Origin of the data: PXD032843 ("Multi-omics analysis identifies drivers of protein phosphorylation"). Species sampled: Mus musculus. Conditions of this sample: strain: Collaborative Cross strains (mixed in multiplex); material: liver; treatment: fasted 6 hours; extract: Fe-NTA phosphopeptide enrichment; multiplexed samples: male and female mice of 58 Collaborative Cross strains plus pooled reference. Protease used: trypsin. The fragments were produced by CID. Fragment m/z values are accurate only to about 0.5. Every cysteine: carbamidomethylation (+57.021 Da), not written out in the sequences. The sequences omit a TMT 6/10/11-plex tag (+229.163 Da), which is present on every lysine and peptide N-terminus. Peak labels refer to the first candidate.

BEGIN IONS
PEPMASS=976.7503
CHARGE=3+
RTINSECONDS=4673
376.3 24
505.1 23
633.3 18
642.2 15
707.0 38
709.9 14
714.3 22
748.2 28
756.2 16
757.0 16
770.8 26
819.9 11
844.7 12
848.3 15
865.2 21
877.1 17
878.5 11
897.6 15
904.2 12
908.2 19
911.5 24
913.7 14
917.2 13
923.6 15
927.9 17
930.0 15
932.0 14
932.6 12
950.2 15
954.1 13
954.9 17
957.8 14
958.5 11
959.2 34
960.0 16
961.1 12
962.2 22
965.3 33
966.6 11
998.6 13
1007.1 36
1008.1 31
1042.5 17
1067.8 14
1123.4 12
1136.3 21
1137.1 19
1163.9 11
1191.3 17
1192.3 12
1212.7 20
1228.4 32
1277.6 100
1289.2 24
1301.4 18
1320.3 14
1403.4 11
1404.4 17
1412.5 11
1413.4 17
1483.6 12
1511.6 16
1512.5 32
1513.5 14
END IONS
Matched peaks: 505.1 (y2); 633.3 (y3); 707.0 (b10++); 748.2 (y4); 756.2 (b11++); 877.1 (y5); 904.2 (b13++); 908.2 (b6); 962.2 (b14++ or y14-H3PO4++); 1007.1 (b7); 1136.3 (b8); 1137.1 (b8 M+1); 1212.7 (b18++); 1228.4 (b19-H3PO4++)
Hits:
* FGESEEVEM[+15.9949]EVES[+79.9663]DEEDQEK [0.99]
Modified residues: oxidation on M9 and phosphorylation on S13
Molecular formula: C112[13C]8H185N24[15N]2O54PS
Calculated monoisotopic mass: 2927.2197 Da
Error: +3.2 ppm
Intensity explained: 26%
Backbone bonds with an ion: 10 of 19
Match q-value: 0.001
Organism: Mus musculus
Neutral mass: 2927.229 Da